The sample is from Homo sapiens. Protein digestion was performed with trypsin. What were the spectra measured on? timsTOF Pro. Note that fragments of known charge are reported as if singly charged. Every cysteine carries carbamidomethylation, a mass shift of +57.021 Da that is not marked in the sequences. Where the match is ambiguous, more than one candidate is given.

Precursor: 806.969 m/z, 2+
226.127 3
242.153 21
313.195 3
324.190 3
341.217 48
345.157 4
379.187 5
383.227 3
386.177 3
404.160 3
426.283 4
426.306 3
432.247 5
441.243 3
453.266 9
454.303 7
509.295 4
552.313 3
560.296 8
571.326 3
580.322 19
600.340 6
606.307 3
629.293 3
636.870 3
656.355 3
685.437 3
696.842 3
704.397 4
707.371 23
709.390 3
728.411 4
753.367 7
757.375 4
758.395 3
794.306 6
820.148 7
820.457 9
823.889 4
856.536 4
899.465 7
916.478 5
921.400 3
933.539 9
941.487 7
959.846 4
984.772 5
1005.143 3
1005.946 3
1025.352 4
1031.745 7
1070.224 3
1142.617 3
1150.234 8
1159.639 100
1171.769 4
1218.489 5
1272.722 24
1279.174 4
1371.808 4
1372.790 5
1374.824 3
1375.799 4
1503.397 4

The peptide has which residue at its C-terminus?
K (lysine).

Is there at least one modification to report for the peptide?
No reportable modification.

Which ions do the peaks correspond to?
432.247 y4
560.296 y5
707.371 y6
820.457 y7
933.539 y8
1159.639 y10
580.322 y10^2
1272.722 y11
636.870 y11^2
1371.808 y12
242.153 b2
341.217 b3
454.303 b4
1142.617 y10-NH3
571.326 y10-H2O^2
324.190 b3-NH3
426.306 a4
600.340 internal PELLF

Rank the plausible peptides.
LQVLPELLFQSTPK
Est. probability: 99%

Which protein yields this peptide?
Slit homolog 3 protein (SLIT3, O75094), residues 121 to 134.

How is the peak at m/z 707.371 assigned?
Peak at m/z 707.371, assigned y6: the last 6 residues (FQSTPK), charge 1+.

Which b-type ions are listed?
b2, b3 and b4.